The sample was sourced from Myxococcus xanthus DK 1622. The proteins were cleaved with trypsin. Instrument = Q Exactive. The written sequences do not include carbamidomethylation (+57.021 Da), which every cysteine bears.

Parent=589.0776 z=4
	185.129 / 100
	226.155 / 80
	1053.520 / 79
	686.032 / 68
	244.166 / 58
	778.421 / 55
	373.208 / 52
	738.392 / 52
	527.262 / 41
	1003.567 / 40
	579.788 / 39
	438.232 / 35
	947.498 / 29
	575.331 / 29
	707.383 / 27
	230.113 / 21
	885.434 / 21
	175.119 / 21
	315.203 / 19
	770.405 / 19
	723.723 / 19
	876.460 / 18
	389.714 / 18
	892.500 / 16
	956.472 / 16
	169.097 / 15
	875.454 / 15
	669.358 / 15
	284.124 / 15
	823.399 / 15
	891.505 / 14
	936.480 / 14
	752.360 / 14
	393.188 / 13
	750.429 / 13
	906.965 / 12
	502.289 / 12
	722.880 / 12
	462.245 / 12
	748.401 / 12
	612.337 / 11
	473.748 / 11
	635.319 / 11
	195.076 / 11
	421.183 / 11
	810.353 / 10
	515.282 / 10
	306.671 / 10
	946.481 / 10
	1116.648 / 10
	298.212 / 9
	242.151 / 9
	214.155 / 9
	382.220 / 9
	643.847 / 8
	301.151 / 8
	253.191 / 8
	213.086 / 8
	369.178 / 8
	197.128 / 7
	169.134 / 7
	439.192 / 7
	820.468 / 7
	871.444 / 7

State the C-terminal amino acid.
The residue is lysine (K).

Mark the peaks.
b2 (185.129), y2-H2O (226.155), y2 (244.166), int PAD (284.124), b3 (298.212), y6^2 (306.671), y3 (315.203), int PAEA (369.178), int PQR (382.220), y5 (515.282), y11^2 (527.262), y6 (612.337), y7 (669.358), y20^3 (686.032), int PQRPVE (707.383), y21^3 (723.723), y8 (770.405), y9 (885.434), y10 (956.472), y11 (1053.520)

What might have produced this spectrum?
AIIPQRPVEAPKPADTGPAEAPK
Est. probability: 0.99
Also possible: none in contention

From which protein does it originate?
TonB family protein (MXAN_1919, Q1DB10), residues 192 to 214.